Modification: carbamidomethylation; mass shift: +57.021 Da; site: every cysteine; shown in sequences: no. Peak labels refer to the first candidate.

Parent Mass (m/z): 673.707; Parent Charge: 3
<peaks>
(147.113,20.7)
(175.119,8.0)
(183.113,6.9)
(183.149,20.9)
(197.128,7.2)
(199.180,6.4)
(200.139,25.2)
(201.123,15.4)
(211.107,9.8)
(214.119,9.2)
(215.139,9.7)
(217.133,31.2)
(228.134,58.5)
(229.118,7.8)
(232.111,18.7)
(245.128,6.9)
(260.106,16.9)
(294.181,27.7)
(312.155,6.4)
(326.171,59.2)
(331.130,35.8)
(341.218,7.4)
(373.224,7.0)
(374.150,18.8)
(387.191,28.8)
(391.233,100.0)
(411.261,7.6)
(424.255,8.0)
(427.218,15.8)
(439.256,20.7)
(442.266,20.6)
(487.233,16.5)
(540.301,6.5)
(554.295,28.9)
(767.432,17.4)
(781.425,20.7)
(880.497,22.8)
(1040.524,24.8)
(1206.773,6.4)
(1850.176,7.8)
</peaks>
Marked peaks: 147.11: y1, 197.13: IT-H2O internal, 200.14: a2, 201.12: ID-CO internal, 211.11: b2-NH3, 214.12: VN internal, 215.14: IT internal, 217.13: PF-CO internal, 228.13: b2, 229.12: ID internal, 232.11: VC-CO internal, 245.13: PF internal, 260.11: VC internal, 294.18: y2, 326.17: PID internal, 341.22: b3, 373.22: y3-H2O, 374.15: CVN internal, 391.23: y3, 424.26: b4-H2O, 427.22: TPID internal, 439.26: PIDL internal, 442.27: b4, 487.23: CVNL internal, 554.30: y4, 767.43: b7, 781.43: y6, 1040.52: y8
Ranked matches:
* LNITPIDLVCVNLYPFK (prob. 0.75)
* none of these (prob. 0.25)
Precursor neutral mass: 2018.099 Da

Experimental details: The proteins underwent trypsin digestion. Instrument and fragmentation method: Q Exactive, HCD.